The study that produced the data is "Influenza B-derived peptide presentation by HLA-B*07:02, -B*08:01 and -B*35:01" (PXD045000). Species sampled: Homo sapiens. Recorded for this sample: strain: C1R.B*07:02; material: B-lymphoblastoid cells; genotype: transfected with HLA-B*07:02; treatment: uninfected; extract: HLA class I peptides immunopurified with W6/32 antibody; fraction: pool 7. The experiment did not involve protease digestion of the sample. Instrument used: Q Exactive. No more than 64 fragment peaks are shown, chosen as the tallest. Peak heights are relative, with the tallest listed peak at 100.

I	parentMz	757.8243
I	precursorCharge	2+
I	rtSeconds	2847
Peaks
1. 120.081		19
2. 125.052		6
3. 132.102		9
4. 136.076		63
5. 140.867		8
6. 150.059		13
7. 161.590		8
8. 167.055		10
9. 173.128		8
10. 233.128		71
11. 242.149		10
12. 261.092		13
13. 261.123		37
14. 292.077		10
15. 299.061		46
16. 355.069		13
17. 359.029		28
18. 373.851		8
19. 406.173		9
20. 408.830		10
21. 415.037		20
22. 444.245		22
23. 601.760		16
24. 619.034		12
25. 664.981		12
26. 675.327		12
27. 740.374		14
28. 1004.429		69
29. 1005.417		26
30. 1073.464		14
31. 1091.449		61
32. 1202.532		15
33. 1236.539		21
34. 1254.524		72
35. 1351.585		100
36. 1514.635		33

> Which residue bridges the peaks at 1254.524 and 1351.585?
Peak-to-peak difference 97.061; matches proline (P), residue mass 97.053.

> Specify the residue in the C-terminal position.
The residue is methionine (M).

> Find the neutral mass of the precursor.
Neutral mass = 2 × (m/z − 1.00728) = 1513.634 Da.

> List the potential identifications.
YPYSPRWDGNEM
Probability correct: 0.99

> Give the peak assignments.
y1 150.059
y8 1004.429
y9 1091.449
y10 1254.524
y11 1351.585
b2 261.123
b10 1236.539
y2-H2O 261.092
y9-H2O 1073.464
b3-H2O 406.173
a2 233.128
p 1514.635
imm(Y) 136.076